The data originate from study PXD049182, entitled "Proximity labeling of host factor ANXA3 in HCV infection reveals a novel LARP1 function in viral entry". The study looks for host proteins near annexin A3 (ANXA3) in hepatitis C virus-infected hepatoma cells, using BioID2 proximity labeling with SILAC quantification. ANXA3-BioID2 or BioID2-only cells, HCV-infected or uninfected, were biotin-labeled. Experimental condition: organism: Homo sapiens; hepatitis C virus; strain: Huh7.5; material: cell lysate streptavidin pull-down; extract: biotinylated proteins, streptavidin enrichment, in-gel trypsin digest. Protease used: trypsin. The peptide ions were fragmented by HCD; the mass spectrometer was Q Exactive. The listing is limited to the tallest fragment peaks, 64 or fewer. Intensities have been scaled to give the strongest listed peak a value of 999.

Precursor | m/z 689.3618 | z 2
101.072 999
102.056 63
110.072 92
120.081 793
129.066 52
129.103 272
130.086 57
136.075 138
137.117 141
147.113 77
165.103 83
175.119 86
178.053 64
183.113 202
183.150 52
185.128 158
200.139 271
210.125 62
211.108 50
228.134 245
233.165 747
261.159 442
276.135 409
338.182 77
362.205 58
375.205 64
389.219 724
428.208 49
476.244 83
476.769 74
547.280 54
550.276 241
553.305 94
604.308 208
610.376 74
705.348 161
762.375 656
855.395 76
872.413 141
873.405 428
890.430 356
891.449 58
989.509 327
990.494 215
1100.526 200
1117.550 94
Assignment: LFQVQGTGANNTK (confidence 0.99)
Modified residues: none
Chemical formula: C59H96N18O20
Mass error: +3.1 ppm
Explained intensity: 81%
Backbone bonds with an ion: 10 of 12
Protein: Villin-1 (VIL1, P09327)
Location: 517-529
Annotated peaks:
101.072 999 imm Q
102.056 63 unknown
110.072 92 unknown
120.081 793 imm F
129.066 52 internal GA
129.103 272 y1-18
130.086 57 y1-17
136.075 138 unknown
137.117 141 unknown
147.113 77 y1
165.103 83 unknown
175.119 86 unknown
178.053 64 unknown
183.113 202 unknown
183.150 52 unknown
185.128 158 unknown
200.139 271 internal QV-28
210.125 62 unknown
211.108 50 unknown
228.134 245 internal QV
233.165 747 a2
261.159 442 b2
276.135 409 internal FQ
338.182 77 unknown
362.205 58 y3
375.205 64 internal FQV
389.219 724 b3
428.208 49 unknown
476.244 83 y4
476.769 74 unknown
547.280 54 y5
550.276 241 y11-18(2+)
553.305 94 unknown
604.308 208 y6
610.376 74 unknown
705.348 161 y7
762.375 656 y8
855.395 76 unknown
872.413 141 y9-18
873.405 428 y9-17
890.430 356 y9
891.449 58 unknown
989.509 327 y10
990.494 215 unknown
1100.526 200 y11-17
1117.550 94 y11